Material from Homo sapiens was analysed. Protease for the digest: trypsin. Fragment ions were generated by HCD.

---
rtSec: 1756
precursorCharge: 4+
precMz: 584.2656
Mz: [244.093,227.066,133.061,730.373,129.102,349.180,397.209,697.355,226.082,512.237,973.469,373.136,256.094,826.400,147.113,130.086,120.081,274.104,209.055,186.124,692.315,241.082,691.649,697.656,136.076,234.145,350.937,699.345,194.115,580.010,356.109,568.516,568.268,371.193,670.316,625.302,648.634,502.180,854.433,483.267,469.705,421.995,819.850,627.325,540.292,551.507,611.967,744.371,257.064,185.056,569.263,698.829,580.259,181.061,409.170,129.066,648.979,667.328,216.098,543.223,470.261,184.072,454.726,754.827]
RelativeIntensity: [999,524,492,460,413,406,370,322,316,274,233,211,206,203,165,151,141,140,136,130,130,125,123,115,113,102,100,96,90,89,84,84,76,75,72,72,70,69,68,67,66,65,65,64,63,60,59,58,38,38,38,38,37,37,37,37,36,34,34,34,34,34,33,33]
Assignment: DQEEGKNHM(+15.99)YLFEGKDYSK
Posterior probability: 0.99
Modified residues: oxidation on M9
Molecular formula: C101H148N26O36S
Theoretical neutral mass: 2333.0270 Da
Error: +2.7 ppm
Bonds covered: 12 of 18
Source protein: Chromodomain-helicase-DNA-binding protein 1-like (CHD1L, Q86WJ1)
Position in protein: 564-582
Matched peaks: 244.093 [b2], 227.066 [b2-NH3], 129.102 [y1-H2O], 349.180 [y6^2], 397.209 [y3], 697.355 [y6], 226.082 [b2-H2O], 512.237 [y4], 973.469 [y8], 373.136 [b3], 826.400 [y7], 147.113 [y1], 130.086 [y1-NH3], 120.081 [F immonium], 186.124 [int(GK)], 697.656 [y17^3], 136.076 [Y immonium], 234.145 [y2], 580.010 [precursor-NH3^4], 356.109 [b3-NH3], 568.516 [precursor-CH4SO^4 isotope], 568.268 [precursor-CH4SO^4], 625.302 [y10^2], 502.180 [b4], 469.705 [b8^2], 698.829 [y11^2], 580.259 [precursor-NH3^4 isotope], 216.098 [a2], 543.223 [b9^2], 754.827 [b12^2]